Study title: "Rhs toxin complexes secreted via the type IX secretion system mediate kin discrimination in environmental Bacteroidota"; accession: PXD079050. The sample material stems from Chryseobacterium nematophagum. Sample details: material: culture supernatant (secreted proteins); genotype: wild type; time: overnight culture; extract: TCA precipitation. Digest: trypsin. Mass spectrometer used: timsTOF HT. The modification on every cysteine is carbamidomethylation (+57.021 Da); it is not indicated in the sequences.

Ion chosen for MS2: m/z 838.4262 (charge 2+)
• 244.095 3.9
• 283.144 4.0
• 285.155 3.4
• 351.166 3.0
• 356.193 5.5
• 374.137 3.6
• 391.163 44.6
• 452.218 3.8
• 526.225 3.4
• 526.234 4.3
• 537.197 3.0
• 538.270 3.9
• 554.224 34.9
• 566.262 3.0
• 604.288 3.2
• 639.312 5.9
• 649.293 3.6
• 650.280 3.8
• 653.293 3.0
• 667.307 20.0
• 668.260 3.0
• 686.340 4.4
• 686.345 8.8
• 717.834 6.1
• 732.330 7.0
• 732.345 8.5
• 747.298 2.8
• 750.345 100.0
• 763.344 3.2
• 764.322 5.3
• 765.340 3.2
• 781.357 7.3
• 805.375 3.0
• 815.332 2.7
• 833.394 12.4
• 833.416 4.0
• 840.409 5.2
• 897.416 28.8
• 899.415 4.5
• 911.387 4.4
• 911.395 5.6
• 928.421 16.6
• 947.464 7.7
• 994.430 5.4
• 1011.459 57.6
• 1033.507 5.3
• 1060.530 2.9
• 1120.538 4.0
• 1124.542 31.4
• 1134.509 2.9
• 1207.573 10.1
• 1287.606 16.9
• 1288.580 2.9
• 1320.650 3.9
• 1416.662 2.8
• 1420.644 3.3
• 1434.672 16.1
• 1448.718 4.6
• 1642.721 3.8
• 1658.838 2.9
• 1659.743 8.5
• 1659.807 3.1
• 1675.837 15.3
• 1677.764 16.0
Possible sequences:
* NLGAISSSITGAEWNR (prob. 90%)
Modified residues: none; Chemical formula: C71H114N22O25; Precursor mass error: +3.2 ppm; Intensity explained: 12%; Bonds covered: 9 of 15; Residues whose order the peaks leave open: N1-L2, S8-I9, G11-A12, E13-R16
Fragment matches: 1675.837 -> parent, 833.394 -> y(7), 1207.573 -> y(11), 732.345 -> y(6), 356.193 -> b(4), 1033.507 -> y(9), 1448.718 -> y(14), 1120.538 -> y(10), 1320.650 -> y(12), 285.155 -> b(3), 604.288 -> y(4)
Likely co-fragmented peptide: NEFYINFPSNTM[Oxidation]GK, charge 2, m/z 839.38; its peaks: 244.095 -> b(2), 391.163 -> b(3), 452.218 -> y(4), 554.224 -> b(4), 566.262 -> y(5), 653.293 -> y(6), 667.307 -> b(5), 750.345 -> y(7), 781.357 -> b(6), 897.416 -> y(8), 928.421 -> b(7), 1011.459 -> y(9), 1124.542 -> y(10), 1287.606 -> y(11), 1434.672 -> y(12)